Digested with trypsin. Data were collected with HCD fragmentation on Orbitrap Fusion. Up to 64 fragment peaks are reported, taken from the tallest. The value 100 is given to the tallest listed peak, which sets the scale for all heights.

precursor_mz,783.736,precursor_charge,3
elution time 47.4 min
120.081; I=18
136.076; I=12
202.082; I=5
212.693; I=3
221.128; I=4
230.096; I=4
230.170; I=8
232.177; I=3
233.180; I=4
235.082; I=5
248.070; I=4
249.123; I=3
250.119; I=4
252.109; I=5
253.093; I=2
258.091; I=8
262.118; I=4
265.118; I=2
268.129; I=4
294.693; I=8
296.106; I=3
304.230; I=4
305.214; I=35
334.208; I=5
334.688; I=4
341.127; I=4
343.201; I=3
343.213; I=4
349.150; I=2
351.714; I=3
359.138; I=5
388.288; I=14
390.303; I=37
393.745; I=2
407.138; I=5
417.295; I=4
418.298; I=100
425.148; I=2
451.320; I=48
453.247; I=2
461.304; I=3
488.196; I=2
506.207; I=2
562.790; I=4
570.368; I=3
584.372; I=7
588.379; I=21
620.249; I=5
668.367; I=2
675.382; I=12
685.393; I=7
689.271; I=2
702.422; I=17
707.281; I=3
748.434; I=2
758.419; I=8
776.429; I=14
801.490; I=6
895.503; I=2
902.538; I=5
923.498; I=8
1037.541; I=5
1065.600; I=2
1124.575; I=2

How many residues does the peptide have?
14 residues long.

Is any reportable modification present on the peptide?
Yes. What should be reported: a TMTpro tag on the N-terminus, carbamidomethylation on C3, carbamidomethylation on C8 and a TMTpro tag on K14.

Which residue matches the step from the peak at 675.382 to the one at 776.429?
A residue mass of 101.048, that of threonine (T), matches the observed gap of 101.047.

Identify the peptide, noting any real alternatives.
(+304.21)-LPC(+57.02)TFNSC(+57.02)YTVNHK(+304.21) (high, 99%)

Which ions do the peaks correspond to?
120.081 [imm. F], 136.076 [imm. Y], 202.082 [int NS], 221.128 [int TF-CO], 230.096 [int PC(+57.02)-CO], 248.070 [int SC(+57.02)], 249.123 [int TF], 252.109 [int NH], 258.091 [int PC(+57.02)], 262.118 [int FN], 265.118 [int YT], 294.693 [y(2)++], 305.214 [cleaved tag], 341.127 [int PC(+57.02)T-H2O], 343.201 [y(3)-NH3++], 349.150 [int FNS], 351.714 [y(3)++], 359.138 [int PC(+57.02)T], 390.303 [a(1)], 407.138 [int C(+57.02)YT-H2O], 418.298 [b(1)], 425.148 [int C(+57.02)YT], 451.320 [y(1)], 506.207 [int PC(+57.02)TF], 570.368 [y(2)-H2O], 588.379 [y(2)], 620.249 [int PC(+57.02)TFN], 675.382 [b(3)], 685.393 [y(3)-NH3], 702.422 [y(3)], 707.281 [int PC(+57.02)TFNS], 748.434 [a(4)], 758.419 [b(4)-H2O], 776.429 [b(4)], 801.490 [y(4)], 895.503 [a(5)], 902.538 [y(5)], 923.498 [b(5)], 1037.541 [b(6)], 1065.600 [y(6)], 1124.575 [b(7)]

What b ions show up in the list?
b1, b3, b4, b5, b6 and b7.

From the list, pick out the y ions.
y1, y2, y3, y4, y5 and y6.

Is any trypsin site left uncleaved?
None were missed.

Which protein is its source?
Sodium channel regulatory subunit beta-2 (Scn2b, P54900), residues 48 to 61.